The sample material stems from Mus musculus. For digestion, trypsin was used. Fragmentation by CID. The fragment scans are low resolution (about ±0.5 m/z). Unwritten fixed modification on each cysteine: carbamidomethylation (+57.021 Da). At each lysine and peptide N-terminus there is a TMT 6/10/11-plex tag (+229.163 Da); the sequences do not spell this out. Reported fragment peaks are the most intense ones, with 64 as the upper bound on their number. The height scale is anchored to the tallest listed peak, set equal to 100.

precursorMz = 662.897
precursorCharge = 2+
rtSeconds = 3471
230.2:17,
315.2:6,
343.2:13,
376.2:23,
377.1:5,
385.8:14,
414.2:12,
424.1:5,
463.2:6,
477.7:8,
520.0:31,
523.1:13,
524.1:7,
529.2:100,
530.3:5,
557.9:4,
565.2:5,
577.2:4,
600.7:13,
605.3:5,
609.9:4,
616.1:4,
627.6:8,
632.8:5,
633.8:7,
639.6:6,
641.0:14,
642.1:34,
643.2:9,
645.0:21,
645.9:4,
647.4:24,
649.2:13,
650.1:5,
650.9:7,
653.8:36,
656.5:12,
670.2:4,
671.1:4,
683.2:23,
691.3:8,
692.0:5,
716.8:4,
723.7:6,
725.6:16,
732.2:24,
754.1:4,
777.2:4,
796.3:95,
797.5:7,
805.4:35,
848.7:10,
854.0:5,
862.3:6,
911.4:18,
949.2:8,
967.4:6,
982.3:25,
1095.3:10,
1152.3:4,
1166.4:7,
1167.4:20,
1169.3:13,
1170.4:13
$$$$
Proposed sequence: LADLYGSK
Match probability: 0.99
Formula: C55[13C]8H103N11[15N]2O17; Theoretical neutral mass: 1323.7804 Da; Protein match: Cadherin-11 (Cdh11, P55288); Observed mass: 1323.779 Da
Fragment annotation: 315.2: a1, 343.2: b1, 376.2: y1, 377.1: y1 13C, 414.2: b2, 463.2: y2, 520.0: y3, 529.2: b3, 530.3: b3 13C, 642.1: b4, 643.2: b4 13C, 653.8: parent-H2O++, 683.2: y4, 796.3: y5, 805.4: b5, 862.3: b6, 911.4: y6, 949.2: b7, 982.3: y7